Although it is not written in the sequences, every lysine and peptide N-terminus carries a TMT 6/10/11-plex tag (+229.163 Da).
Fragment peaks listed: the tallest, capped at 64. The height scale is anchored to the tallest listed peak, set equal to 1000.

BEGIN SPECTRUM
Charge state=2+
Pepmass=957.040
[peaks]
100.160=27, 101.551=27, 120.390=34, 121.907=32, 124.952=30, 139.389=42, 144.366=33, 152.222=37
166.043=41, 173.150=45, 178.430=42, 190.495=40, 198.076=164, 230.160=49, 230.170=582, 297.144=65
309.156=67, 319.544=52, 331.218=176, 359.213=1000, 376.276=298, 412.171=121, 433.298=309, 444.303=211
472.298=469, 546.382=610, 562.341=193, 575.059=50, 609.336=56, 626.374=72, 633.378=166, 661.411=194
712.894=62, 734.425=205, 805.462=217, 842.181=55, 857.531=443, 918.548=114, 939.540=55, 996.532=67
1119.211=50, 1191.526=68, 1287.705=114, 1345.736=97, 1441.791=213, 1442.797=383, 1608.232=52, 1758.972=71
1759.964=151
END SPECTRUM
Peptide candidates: {"ELPGPGSQLATAGEK": "98%"}
Mods: only the fixed ones; Elemental formula: C78[13C]8H143N19[15N]2O27; Bonds covered: 9 of 14; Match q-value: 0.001; Protein's organism: Canis lupus; Measured neutral mass: 1912.065 Da; Order not shown by the fragments: P3-G4, P5-Q8, G13-E14
Peak assignments: y_1 (376.276) | y_3 (562.341) | y_4 (633.378) | y_5 (734.425) | y_6 (805.462) | y_7 (918.548) | y_11 (1287.705) | y_13 (1441.791) | b_1 (359.213) | b_2 (472.298) | b_4 (626.374) | a_1 (331.218) | a_2 (444.303) | int PGPG (309.156) | intact tag (230.170)

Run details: Sample: Canis lupus familiaris. Experimental condition: strain: MDCK-II. Digestion of the proteins employed trypsin. Acquisition instrument: Orbitrap Fusion Lumos.